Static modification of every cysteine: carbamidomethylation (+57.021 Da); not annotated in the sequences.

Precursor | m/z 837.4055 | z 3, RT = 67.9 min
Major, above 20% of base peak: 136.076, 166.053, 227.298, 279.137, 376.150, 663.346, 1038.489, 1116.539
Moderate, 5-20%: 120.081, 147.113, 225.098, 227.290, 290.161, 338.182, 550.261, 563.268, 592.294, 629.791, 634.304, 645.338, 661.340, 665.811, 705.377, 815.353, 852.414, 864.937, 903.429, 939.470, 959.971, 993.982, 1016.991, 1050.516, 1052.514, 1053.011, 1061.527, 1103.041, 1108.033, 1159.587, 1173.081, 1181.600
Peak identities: immonium Y = 136.076; y1 = 166.053; b2 = 225.098; y2 = 279.137; b3 = 338.182; int(PYD) = 376.150; b5 = 550.261; b11²⁺ = 629.791; b6-H2O = 645.338; int(PHINAQ) = 661.340; b6 = 663.346; b16²⁺ = 903.429; y8 = 939.470; b17²⁺ = 959.971; b18²⁺ = 1016.991; b9 = 1038.489; b19²⁺ = 1052.514; b19²⁺ 13C = 1053.011; b20-NH3²⁺ = 1108.033; b20²⁺ = 1116.539; b21²⁺ = 1173.081; y10 = 1181.600
Leading candidate: HSLPDLPYDYGALEPHINAQIM[Oxidation]
Match confidence: firm
Chemical formula: C113H168N28O35S | Theoretical neutral mass: 2509.1948 Da | Precursor mass error: -0.0 ppm | Termini: one end was not made by the enzyme | Order not shown by the fragments: H1-S2, P4-D5, P7-D9, Y10-G11, L13-E14, P15-H16

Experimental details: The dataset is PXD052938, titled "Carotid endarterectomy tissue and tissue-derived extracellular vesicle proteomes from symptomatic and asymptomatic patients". The specimen is from Homo sapiens. The protein sample was treated with trypsin for digestion. The measurements used Orbitrap Exploris 480 as the mass spectrometer and HCD for fragmentation.